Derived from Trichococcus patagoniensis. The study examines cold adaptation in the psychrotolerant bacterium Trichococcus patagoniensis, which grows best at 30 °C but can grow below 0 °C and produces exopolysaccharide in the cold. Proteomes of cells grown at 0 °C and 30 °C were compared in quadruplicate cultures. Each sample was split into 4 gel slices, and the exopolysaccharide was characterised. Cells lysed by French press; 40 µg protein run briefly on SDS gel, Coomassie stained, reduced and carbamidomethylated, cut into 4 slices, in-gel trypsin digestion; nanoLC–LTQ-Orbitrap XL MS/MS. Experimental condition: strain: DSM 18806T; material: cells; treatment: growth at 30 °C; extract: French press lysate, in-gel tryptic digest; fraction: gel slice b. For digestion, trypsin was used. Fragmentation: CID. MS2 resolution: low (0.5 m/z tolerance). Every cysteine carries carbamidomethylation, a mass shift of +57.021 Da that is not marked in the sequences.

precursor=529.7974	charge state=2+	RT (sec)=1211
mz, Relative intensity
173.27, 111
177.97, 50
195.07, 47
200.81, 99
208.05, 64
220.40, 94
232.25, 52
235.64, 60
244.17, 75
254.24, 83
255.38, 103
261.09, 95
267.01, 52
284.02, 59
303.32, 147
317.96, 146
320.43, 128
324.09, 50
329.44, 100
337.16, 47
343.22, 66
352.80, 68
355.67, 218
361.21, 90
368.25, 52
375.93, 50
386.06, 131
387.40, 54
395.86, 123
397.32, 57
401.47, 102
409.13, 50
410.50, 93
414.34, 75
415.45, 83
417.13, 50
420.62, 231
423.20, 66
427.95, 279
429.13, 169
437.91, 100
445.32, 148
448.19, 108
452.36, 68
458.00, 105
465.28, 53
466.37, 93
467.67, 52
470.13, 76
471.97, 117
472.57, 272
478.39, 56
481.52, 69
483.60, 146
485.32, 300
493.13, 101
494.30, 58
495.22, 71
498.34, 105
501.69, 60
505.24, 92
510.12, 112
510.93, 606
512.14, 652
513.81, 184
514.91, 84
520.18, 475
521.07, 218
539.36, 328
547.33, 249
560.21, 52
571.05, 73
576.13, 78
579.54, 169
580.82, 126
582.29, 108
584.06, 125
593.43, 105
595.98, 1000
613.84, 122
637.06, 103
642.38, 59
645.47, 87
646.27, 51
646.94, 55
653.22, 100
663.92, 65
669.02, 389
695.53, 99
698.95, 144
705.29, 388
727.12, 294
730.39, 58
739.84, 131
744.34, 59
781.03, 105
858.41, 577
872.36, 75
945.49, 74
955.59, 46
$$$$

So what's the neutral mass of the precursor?
The value is 1057.580 Da, the product of (m/z − 1.00728) and 2.

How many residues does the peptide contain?
Length: 10 residues.

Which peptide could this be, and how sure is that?
1. SIQDAVIANK 85%

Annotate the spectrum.
261.09: y2 | 445.32: y4 | 730.39: y7 | 858.41: y8 | 244.17: y2-NH3

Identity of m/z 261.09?
That peak, m/z 261.09, is y2: the last 2 residues (NK), charge 1+.